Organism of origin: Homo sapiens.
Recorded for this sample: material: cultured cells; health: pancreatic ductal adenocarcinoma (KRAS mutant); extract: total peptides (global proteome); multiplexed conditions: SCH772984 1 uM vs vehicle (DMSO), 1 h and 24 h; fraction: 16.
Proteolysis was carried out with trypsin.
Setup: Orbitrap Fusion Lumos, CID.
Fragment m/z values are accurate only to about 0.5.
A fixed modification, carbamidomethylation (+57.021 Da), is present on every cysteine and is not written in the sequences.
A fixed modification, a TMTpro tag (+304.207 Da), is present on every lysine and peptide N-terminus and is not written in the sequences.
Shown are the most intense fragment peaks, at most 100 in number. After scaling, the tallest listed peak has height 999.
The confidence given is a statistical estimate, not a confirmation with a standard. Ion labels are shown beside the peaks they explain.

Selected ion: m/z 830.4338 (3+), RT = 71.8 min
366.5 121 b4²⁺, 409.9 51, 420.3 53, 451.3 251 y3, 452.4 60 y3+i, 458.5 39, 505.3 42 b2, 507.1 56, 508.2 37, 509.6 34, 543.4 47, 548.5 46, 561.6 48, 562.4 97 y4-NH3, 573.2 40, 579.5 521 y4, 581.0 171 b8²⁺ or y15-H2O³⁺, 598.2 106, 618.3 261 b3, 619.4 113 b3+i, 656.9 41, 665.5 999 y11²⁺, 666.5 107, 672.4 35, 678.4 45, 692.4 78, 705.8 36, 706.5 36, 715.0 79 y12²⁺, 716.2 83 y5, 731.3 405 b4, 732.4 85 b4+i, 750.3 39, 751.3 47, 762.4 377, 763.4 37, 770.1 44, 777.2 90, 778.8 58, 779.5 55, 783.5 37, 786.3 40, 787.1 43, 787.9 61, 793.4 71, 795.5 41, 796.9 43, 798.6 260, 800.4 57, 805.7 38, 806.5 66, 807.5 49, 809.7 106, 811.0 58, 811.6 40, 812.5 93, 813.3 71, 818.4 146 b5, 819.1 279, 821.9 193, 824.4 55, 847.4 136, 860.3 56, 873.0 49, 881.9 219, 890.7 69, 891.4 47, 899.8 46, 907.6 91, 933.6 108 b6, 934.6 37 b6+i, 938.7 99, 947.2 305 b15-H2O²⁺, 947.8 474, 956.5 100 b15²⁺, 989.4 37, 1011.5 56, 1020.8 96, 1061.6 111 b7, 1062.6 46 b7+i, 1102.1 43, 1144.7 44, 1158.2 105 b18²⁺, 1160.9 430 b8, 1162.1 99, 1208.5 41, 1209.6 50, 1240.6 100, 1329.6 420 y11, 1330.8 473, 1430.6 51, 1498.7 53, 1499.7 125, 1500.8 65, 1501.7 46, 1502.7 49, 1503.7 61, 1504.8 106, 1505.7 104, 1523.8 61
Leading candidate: SIIISDQVPSDQDAHQYLR
Confidence: 99%
Mods: only the fixed ones | Chemical formula: C102[13C]7H174N28[15N]2O36 | Monoisotopic mass: 2488.2883 Da | Mass error: -3.5 ppm | Intensity explained: 44% | Backbone bonds with an ion: 11 of 18 | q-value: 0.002 | Taxon: Homo sapiens | Neutral mass: 2488.280 Da | Specificity: one end was not made by the enzyme | Residues whose order the peaks leave open: S1-I2, P9-A14, Y17-L18